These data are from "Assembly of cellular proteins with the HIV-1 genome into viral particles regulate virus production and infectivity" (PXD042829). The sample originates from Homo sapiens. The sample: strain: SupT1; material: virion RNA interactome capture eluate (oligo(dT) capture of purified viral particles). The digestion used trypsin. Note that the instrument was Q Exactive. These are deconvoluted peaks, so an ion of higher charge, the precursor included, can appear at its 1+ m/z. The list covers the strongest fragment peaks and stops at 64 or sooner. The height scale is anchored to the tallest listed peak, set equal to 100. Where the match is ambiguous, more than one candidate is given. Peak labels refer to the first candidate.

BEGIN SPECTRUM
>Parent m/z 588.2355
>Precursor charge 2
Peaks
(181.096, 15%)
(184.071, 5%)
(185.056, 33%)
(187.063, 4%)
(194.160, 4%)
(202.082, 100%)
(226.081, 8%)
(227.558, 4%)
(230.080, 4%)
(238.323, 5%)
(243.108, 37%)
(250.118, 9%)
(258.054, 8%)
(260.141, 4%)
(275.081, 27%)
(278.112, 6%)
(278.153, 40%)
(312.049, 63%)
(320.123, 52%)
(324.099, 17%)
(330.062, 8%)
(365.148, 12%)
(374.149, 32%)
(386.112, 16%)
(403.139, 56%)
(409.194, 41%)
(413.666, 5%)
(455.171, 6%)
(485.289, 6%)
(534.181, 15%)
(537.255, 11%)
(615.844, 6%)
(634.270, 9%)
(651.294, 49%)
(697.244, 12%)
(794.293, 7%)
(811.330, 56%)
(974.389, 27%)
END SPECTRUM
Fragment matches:
- 278.15: y2 +MK
- 409.19: y3 +M
- 537.26: y4 +Q
- 651.29: y5 +N
- 811.33: y6 +C[Carbamidomethyl]
- 974.39: y7 +Y
- 202.08: b2 +SN
- 365.15: b3 +Y
- 260.14: y2-H2O
- 634.27: y5-NH3
- 794.29: y6-NH3
- 184.07: b2-H2O
- 185.06: b2-NH3
- 243.11: internal NQ
- 250.12: internal NY-CO
- 275.08: internal C[Carbamidomethyl]N
- 278.11: internal NY
- 324.10: internal YC[Carbamidomethyl]
- 374.15: internal NQM
- 403.14: internal C[Carbamidomethyl]NQ
- 534.18: internal C[Carbamidomethyl]NQM
Possible sequences:
1. SNYC[Carbamidomethyl]NQMMK: near certain, 99%
Elemental formula: C46H74N14O16S3; Monoisotopic mass: 1174.4569 Da; Bond coverage: 6 of 8; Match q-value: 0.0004; Source protein: Ribonuclease pancreatic (RNASE1, P61823); Taxon: Bos taurus; Observed mass: 1174.456 Da; Specificity: one end was not made by the enzyme